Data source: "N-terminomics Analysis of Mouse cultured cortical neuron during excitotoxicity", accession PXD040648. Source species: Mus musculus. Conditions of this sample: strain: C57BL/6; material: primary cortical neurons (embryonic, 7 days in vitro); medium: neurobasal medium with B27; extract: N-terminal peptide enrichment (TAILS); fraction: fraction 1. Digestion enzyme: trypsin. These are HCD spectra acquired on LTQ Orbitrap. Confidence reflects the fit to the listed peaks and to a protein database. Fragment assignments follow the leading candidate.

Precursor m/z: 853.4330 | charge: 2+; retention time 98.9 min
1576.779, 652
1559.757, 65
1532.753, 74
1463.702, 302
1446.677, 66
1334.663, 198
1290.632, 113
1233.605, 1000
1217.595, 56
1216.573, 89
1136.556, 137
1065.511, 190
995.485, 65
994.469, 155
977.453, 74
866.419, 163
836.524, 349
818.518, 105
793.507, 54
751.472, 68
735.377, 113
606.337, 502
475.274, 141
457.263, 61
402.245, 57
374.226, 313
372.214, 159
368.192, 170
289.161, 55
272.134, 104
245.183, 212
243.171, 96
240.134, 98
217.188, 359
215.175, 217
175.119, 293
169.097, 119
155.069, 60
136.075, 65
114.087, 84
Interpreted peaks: 175.119 (y1), 289.161 (y2), 402.245 (y3), 606.337 (y5), 735.377 (y6), 866.419 (y7), 994.469 (y8), 1065.511 (y9), 1136.556 (y10), 1233.605 (y11), 1334.663 (y12), 1463.702 (y13), 1576.779 (y14), 243.171 (b2), 372.214 (b3), 272.134 (y2-NH3), 977.453 (y8-NH3), 1216.573 (y11-NH3), 1446.677 (y13-NH3), 1559.757 (y14-NH3), 215.175 (a2), 169.097 (PA internal), 240.134 (PAA internal), 368.192 (PAAQ internal)
Hits:
* (me2)-TLETPAAQMEGFLNR	high
Chemical formula: C74H120N20O24S
Theoretical neutral mass: 1704.8505 Da
Intensity explained: 70%
Organism: Mus musculus
Order not shown by the fragments: G11-F12